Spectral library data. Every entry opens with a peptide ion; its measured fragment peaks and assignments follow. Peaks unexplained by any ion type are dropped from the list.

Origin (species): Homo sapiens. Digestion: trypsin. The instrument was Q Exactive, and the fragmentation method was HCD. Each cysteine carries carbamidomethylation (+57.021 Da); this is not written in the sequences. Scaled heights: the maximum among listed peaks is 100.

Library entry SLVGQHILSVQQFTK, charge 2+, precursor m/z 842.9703
- 120.0803|28 imm. F
- 129.1015|43 y1-H2O
- 130.0855|17 y1-NH3
- 147.1119|38 y1
- 173.1275|55 a2
- 201.1221|77 b2
- 248.1591|51 y2
- 285.1543|19 int VGQ
- 300.1908|26 b3
- 323.1434|19 int GQH
- 395.2255|42 y3
- 523.2848|21 y4
- 594.3328|29 a6
- 600.8370|34 y10++
- 622.3271|66 b6
- 651.3434|23 y5
- 693.3795|17 y12++
- 707.4194|17 a7
- 735.4109|61 b7
- 742.9130|26 y13++
- 743.4138|26 y13++ M+1
- 750.4093|18 y6
- 834.4614|28 prec-NH3++
- 837.4413|56 y7
- 848.4931|34 b8
- 935.5244|19 b9
- 950.5258|100 y8
- 1016.5862|21 b10-H2O
- 1063.6099|56 y9
- 1162.6493|27 b11
- 1200.6683|49 y10
- 1290.7146|16 b12
- 1385.7369|17 y12
- 1386.7449|18 y12 M+1
Conf.: almost certain

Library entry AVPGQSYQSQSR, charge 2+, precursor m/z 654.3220
- 101.0709|17 imm. Q
- 136.0755|13 imm. Y
- 143.1177|26 a2
- 153.1021|6 b2-H2O
- 155.0811|12 int PG
- 171.1124|10 b2
- 175.1187|15 y1
- 216.0983|7 int QS
- 283.1391|25 int PGQ
- 370.1731|11 int PGQS
- 477.2407|8 y4
- 560.7505|18 y10-NH3++
- 569.2670|100 y10++
- 605.3005|13 y5
- 768.3582|10 y6
- 855.4007|30 y7
- 966.4229|9 y8-NH3
- 1040.4756|35 y9
- 1137.5284|26 y10
Conf.: almost certain

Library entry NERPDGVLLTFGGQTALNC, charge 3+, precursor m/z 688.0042
- 179.0474|63 y1
- 187.1427|9 int LT-CO
- 197.1272|11 int LT-H2O
- 215.1377|15 int LT
- 221.1270|10 int TF-CO
- 228.1327|10 int LN
- 249.1219|9 int TF
- 276.0630|28 y2-NH3
- 293.0894|56 y2
- 389.1459|10 y3-NH3
- 400.1878|9 b3
- 406.1728|11 y3
- 441.2253|12 b8++
- 539.2882|11 b10-H2O++
- 548.2908|15 b10++
- 612.2694|20 b5
- 669.2894|12 b6
- 740.3646|15 a7
- 768.3591|81 b7
- 853.4472|25 a8
- 881.4427|100 b8
- 966.5355|13 a9
- 994.5268|43 b9
- 1077.5621|26 b10-H2O
- 1095.5732|22 b10
Conf.: almost certain